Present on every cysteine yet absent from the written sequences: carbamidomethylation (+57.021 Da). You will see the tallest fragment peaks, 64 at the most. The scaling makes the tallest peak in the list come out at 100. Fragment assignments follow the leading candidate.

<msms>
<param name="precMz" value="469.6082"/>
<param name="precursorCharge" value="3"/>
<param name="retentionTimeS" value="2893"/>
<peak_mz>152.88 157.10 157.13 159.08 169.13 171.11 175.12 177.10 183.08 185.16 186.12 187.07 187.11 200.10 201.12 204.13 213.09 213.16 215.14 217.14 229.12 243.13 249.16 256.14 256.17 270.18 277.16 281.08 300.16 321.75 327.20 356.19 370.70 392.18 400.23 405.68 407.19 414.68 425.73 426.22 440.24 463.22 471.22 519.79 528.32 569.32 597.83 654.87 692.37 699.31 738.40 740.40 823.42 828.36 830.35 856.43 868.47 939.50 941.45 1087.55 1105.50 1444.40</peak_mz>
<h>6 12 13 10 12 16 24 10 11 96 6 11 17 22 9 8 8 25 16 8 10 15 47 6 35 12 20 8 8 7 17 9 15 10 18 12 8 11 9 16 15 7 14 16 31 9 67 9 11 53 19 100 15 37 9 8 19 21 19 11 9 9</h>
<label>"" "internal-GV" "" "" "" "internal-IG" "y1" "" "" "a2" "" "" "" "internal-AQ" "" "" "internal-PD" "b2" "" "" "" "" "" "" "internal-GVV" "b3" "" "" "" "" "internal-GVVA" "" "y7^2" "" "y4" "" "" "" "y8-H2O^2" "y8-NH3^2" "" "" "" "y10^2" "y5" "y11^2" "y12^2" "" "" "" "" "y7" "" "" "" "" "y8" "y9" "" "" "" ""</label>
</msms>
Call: VIGVVAQPDKPAGR
Match confidence: firm
Modifications: none
Elemental formula: C62H107N19O18
Share of listed intensity explained: 52%
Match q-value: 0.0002
From protein: Methionyl-tRNA formyltransferase (fmt, O67890)
Protein's organism: Aquifex aeolicus
Residues the ladder does not order: V1-I2, P8-D9, P11-G13
Looks chimeric with: ADLYLEGSDQHR [z=3] - b2 187.07, b3 300.16, y3 440.24, b4 463.22, y6 699.31, y7 828.36

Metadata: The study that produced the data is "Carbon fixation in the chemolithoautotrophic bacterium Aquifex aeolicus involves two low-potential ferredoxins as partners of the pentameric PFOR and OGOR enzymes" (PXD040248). The sample was taken from Aquifex aeolicus. Experimental condition: strain: VF5; material: cells; medium: SME mineral medium with H2/CO2 and thiosulfate; time: late exponential phase; extract: soluble fraction. Digestion protease: trypsin. Which instrument and fragmentation? Q Exactive and HCD.